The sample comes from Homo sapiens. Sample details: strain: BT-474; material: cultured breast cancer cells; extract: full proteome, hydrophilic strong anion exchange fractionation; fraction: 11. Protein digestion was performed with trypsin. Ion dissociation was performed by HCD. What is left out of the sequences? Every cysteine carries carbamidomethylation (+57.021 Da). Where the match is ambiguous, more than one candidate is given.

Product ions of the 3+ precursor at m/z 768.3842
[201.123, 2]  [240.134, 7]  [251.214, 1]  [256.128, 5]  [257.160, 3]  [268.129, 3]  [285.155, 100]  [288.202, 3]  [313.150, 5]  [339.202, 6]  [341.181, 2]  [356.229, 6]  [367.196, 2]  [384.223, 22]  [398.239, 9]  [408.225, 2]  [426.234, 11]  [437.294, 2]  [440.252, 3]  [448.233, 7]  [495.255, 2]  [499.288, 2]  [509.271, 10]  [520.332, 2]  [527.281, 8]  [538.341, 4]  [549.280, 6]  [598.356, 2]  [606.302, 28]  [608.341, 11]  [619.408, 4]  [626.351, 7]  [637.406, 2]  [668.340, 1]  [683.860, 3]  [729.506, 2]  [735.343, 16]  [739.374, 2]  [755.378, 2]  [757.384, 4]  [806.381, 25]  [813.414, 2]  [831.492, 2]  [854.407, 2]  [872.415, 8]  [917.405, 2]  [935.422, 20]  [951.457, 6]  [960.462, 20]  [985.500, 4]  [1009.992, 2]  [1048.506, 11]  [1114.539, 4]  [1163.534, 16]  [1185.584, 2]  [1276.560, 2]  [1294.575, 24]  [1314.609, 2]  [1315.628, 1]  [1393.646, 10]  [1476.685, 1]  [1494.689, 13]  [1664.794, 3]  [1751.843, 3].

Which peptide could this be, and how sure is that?
[Carbamyl]-QLVPASGLTVMDLEAEGTCLR
P(correct): 0.99

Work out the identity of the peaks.
m/z 201.123: int. TV
m/z 256.128: int. PAS
m/z 257.160: a2
m/z 268.129: b2-NH3
m/z 285.155: b2
m/z 288.202: y2
m/z 313.150: int. PASG
m/z 356.229: a3
m/z 367.196: b3-NH3
m/z 384.223: b3
m/z 426.234: int. PASGL
m/z 448.233: y3
m/z 527.281: int. PASGLT
m/z 549.280: y4
m/z 606.302: y5
m/z 735.343: y6
m/z 806.381: y7
m/z 917.405: y8-H2O
m/z 935.422: y8
m/z 951.457: y18-H2O(2+)
m/z 960.462: y18(2+)
m/z 1009.992: y19(2+)
m/z 1048.506: y9
m/z 1163.534: y10
m/z 1276.560: y11-H2O
m/z 1294.575: y11
m/z 1393.646: y12
m/z 1476.685: y13-H2O
m/z 1494.689: y13
m/z 1664.794: y15

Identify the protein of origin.
Pyridoxal-dependent decarboxylase domain-containing protein 1 (PDXDC1, Q6P996), residues 438 to 458; number of other genes with the same peptide: 1.

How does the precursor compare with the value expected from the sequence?
Error +0.5 ppm vs. calculated m/z 768.3838.